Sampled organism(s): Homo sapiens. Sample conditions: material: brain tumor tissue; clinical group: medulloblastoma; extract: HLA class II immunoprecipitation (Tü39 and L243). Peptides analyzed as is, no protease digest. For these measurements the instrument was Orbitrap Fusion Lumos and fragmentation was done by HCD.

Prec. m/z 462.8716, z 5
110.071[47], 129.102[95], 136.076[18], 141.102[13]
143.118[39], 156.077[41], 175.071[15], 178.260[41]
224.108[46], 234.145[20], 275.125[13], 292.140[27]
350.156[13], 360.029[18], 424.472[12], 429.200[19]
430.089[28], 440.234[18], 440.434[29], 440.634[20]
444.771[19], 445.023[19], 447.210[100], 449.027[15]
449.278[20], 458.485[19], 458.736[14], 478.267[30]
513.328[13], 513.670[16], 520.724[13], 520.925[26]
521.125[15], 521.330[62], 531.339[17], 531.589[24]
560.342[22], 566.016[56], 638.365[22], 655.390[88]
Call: KIRAADKRSKALKASAPAPGHH (confidence 0.90)
Modified residues: none
Calculated mass: 2309.3193 Da
Precursor error: +1.0 ppm
Matched intensity: 39%
Protein match: ATP synthase F(0) complex subunit j, mitochondrial (ATP5MJ, P56378)
Stretches of unproven order: K1-D6, K7-A14, S15-A16, P17-A18, G20-H21
Ion assignments: 110.07: immonium H | 156.08: y1+ | 224.11: y4++ | 275.13: y2-H2O+ | 292.14: internal PGH | 350.16: y3+ | 429.20: y4-H2O+ | 447.21: y4+ | 513.33: b14+++ | 566.02: b16+++ | 655.39: b6+